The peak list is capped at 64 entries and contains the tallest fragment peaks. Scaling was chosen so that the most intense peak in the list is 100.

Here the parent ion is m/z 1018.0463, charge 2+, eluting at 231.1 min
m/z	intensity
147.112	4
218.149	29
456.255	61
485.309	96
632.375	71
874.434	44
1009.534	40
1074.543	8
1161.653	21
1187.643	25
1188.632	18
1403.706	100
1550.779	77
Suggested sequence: RLADFGVDSLITDFPGLAK (90%)
Mods: none
Elemental formula: C93H147N23O28
Backbone bonds with an ion: 8 of 18
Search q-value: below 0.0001
Protein: Glycerophosphoryl diester phosphodiesterase (ugpQ, Q88KY7)
Location: 216-234
Order not fixed by the main ion series: R1-D4, F5-D8, S9-L10, T12-D13, P15-L17
Peak labels: 147.11 (y1), 218.15 (y2), 485.31 (y5), 632.38 (y6), 1161.65 (y11), 456.26 (b4), 874.43 (b8), 1074.54 (b10), 1187.64 (b11), 1403.71 (b13), 1550.78 (b14), 1009.53 (p-NH3++)

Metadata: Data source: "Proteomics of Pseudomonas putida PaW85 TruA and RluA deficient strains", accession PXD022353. The sample comes from Pseudomonas putida KT2440. Experimental condition: strain: PaW85 (KT2440 isogenic); material: whole cells; genotype: truA deletion; medium: M9 glucose + casamino acids; time: mid-log phase. The protein sample was treated with trypsin for digestion. Acquisition instrument: LTQ Orbitrap XL.